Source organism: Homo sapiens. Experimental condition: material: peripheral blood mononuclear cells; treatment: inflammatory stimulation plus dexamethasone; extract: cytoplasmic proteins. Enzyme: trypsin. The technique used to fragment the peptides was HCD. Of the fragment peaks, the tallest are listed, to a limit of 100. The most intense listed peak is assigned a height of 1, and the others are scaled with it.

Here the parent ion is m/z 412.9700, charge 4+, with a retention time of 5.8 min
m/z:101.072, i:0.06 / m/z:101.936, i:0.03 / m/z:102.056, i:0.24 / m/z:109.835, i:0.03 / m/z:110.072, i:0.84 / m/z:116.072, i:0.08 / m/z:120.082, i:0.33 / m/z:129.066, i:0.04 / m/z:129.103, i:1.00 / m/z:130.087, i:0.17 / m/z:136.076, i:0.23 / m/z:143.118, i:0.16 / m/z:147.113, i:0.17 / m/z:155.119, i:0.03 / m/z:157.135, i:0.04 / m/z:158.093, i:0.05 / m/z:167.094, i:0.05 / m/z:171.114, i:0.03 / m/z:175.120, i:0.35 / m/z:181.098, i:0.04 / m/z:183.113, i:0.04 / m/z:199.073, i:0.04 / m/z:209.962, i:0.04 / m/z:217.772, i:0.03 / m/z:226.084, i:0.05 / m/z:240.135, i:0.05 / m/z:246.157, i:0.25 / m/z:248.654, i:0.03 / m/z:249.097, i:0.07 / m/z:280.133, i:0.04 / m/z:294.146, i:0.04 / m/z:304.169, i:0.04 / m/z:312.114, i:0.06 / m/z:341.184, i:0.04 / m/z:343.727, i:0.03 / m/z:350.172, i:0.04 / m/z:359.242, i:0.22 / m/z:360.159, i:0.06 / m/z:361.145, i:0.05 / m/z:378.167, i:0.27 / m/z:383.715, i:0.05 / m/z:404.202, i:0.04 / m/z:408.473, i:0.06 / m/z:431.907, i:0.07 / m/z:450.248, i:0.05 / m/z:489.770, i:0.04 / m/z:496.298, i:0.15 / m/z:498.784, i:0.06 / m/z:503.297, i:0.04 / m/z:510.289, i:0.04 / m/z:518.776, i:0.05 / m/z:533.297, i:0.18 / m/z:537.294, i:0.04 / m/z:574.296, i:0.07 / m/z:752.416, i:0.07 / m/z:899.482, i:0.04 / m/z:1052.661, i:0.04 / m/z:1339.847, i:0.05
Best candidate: ENLKQHFQQHLAR
Est. probability: 0.90
Alternatives: -
Mods: none
Monoisotopic mass: 1647.8594 Da
Precursor error: -5.1 ppm
Share of listed intensity explained: 45%
Cleavages seen: 7 of 12
Protein: Deubiquitinating protein VCPIP1 (VCPIP1, Q96JH7)
Protein's organism: Homo sapiens
Measured neutral mass: 1647.851 Da
Labelled peaks: {"175.120": "y(1)", "246.157": "y(2)", "359.242": "y(3)", "496.298": "y(4)", "248.654": "y(4)²⁺", "752.416": "y(6)", "899.482": "y(7)", "450.248": "y(7)²⁺", "518.776": "y(8)²⁺", "158.093": "y(1)-NH3", "304.169": "y(5)-NH3²⁺", "574.296": "y(9)-NH3²⁺", "226.084": "b(2)-H2O", "102.056": "a(1)", "408.473": "parent-H2O⁴⁺", "101.072": "Imm-Q", "110.072": "Imm-H", "120.082": "Imm-F"}